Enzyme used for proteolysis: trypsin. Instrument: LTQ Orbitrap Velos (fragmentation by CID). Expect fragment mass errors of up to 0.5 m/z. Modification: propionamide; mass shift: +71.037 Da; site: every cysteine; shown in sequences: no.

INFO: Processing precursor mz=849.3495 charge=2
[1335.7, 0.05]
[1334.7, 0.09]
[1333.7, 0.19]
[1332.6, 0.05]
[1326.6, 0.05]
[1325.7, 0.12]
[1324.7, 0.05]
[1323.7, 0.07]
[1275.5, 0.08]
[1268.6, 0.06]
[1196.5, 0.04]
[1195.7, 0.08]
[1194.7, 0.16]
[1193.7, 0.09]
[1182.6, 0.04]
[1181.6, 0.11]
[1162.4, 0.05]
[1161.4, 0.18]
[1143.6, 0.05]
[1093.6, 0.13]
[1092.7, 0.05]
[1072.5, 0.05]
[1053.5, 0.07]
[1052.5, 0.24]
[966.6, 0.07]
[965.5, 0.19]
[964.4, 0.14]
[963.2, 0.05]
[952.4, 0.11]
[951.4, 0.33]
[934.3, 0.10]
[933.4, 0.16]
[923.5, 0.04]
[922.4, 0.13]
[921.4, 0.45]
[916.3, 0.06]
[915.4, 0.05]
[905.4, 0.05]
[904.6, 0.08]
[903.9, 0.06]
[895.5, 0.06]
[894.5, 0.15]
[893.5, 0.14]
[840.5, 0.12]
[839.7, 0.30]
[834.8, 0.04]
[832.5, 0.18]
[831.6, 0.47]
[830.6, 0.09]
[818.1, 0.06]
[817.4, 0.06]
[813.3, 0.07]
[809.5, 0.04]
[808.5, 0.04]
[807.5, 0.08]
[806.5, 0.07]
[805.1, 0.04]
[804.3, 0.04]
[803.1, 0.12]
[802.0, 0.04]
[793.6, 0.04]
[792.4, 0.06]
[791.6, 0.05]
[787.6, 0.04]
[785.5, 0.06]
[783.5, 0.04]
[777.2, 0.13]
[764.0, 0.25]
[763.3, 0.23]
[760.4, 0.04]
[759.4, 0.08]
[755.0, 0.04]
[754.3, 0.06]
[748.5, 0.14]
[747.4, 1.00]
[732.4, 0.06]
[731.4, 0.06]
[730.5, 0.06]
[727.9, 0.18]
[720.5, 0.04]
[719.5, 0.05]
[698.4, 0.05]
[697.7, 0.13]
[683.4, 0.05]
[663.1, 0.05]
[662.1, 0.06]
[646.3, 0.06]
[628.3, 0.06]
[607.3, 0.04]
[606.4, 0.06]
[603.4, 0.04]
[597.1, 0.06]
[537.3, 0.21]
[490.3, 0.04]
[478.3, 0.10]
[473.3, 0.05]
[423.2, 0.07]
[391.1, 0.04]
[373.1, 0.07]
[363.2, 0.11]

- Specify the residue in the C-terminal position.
  R = arginine.

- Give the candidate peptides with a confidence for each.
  {"DQEGSEMCPINTM[Oxidation]R": "99%"}

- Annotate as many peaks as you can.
  y3 at 423.2, y4 at 537.3, y6 at 747.4, y7 at 921.4, y8 at 1052.5, y9 at 1181.6, y10 at 1268.6, y11 at 1325.7, y12(2+) at 727.9, b3 at 373.1, b6 at 646.3, b7 at 777.2, b8 at 951.4, b10 at 1161.4, b11 at 1275.5, b6-H2O at 628.3, b8-H2O at 933.4, y6 isotope at 748.5, y7 isotope at 922.4, b8 isotope at 952.4, y8 isotope at 1053.5, b10 isotope at 1162.4, y9 isotope at 1182.6, y11 isotope at 1326.6

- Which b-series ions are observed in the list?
  b3, b6, b7, b8, b10 and b11.

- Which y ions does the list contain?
  y3, y4, y6, y7, y8, y9, y10, y11 and y12.